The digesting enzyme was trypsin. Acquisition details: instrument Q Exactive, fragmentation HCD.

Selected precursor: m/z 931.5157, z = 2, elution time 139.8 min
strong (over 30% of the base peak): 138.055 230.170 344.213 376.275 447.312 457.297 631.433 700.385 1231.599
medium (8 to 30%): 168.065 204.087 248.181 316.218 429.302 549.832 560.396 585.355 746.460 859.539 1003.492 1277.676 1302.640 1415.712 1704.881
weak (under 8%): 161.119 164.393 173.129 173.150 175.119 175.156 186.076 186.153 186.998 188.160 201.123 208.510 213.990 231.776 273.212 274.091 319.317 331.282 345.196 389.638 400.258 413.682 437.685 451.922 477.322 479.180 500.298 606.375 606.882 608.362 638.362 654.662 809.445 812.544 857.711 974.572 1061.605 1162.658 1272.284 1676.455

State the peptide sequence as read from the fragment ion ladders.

Given a precursor m/z of 931.5157 and a charge of 2+, the neutral mass equals 1861.017 Da.

y ladder, read from the C-terminal end, beginning with water plus a proton (19.018):
y1 376.275: +357.257 = K(+229.16)
y2 447.312: +71.037 = A
y3 560.396: +113.084 = L/I
y4 631.433: +71.037 = A
y5 746.460: +115.027 = D
y6 859.539: +113.079 = L/I
y7 974.572: +115.033 = D
y8 1061.605: +87.033 = S
y9 1162.658: +101.053 = T
y10 1277.676: +115.018 = D
Final y -> MH+: 584.35 = an unread stretch

We read the b series from the N-terminus, starting from a proton (1.007):
b1 344.213: +343.206 = N with the terminal +229.16
b2 457.297: +113.084 = L/I
b3 585.355: +128.058 = Q
b4 700.385: +115.030 = D
b? 1003.492: +303.107 = an unread stretch
b? 1231.599: +228.107 = a gap, perhaps D + L/I, or E + V, or M + P
b? 1302.640: +71.041 = A
b? 1415.712: +113.072 = L/I
End of the b ladder to MH+ - H2O: 428.30 = a gap, perhaps A + K(+229.16)

This spectrum was matched to (+229.16)-NIQDTSDLDAIAK(+229.16), which has a computed mass of 1861.020 Da. The mass differences alone cannot distinguish L from I.

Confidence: near certain
Matched peaks:
230.170 → whole tag
344.213 → b1
376.275 → y1
631.433 → y4
1231.599 → b9
447.312 → y2
700.385 → b4
457.297 → b2
1003.492 → b7
859.539 → y6
429.302 → a2
1302.640 → b10
585.355 → b3
316.218 → a1
560.396 → y3
1415.712 → b11
746.460 → y5
1277.676 → y10
1162.658 → y9
1061.605 → y8
974.572 → y7